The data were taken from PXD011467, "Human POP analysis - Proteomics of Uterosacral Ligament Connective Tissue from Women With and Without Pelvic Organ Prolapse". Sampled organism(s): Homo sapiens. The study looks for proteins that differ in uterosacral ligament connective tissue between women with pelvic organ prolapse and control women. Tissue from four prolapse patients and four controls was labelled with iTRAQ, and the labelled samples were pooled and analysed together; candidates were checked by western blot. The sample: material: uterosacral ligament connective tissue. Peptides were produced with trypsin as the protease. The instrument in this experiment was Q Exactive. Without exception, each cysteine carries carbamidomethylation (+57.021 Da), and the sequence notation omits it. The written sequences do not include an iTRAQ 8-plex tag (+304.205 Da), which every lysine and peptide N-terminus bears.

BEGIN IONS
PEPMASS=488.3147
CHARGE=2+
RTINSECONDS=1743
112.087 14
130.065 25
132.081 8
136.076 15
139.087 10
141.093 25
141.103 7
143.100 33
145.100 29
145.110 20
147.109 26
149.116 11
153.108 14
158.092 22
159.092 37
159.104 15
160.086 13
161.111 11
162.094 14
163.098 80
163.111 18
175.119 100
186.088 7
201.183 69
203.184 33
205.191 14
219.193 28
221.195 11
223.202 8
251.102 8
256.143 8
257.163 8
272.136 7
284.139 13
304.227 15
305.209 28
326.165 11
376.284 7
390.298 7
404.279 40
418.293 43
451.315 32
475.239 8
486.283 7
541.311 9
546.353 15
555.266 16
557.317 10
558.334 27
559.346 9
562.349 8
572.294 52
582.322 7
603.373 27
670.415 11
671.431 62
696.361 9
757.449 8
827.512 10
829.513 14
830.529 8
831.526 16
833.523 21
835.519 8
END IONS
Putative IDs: {"AVAVGVR": "long shot, 35%"}
Precursor neutral mass: 974.615 Da
Assigned peaks:
y1	175.119
y1-NH3	158.092
b3	546.353
immonium R-NH3	112.087
y2-NH3	257.163